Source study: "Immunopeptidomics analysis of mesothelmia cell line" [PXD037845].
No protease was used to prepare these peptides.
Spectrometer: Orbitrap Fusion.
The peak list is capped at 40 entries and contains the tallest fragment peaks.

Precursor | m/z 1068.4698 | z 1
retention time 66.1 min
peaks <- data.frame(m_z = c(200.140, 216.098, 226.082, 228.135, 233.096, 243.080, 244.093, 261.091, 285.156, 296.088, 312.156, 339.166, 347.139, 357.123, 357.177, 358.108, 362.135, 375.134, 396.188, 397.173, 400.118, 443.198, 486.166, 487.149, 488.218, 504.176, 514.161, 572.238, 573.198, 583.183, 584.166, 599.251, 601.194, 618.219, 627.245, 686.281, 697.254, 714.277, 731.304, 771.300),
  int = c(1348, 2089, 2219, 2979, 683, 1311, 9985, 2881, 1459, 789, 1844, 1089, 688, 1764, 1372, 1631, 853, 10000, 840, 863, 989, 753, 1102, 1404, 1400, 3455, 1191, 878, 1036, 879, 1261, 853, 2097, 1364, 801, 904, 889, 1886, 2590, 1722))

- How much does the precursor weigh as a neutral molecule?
  Subtract 1.00728 from the m/z and multiply the result by 1: 1067.463 Da.

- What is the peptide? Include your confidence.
  NEMENLGYV
P(correct): 0.99

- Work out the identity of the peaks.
  244.093  b2
375.134  b3
504.176  b4
618.219  b5
731.304  b6
486.166  b4-H2O
487.149  b4-NH3
601.194  b5-NH3
714.277  b6-NH3
771.300  b7-NH3
216.098  a2
347.139  a3
200.140  internal-NL-CO
228.135  internal-NL
233.096  internal-EM-CO
243.080  internal-EM-H2O
261.091  internal-EM
285.156  internal-NLG
339.166  internal-ENL-H2O
357.177  internal-ENL
488.218  internal-MENL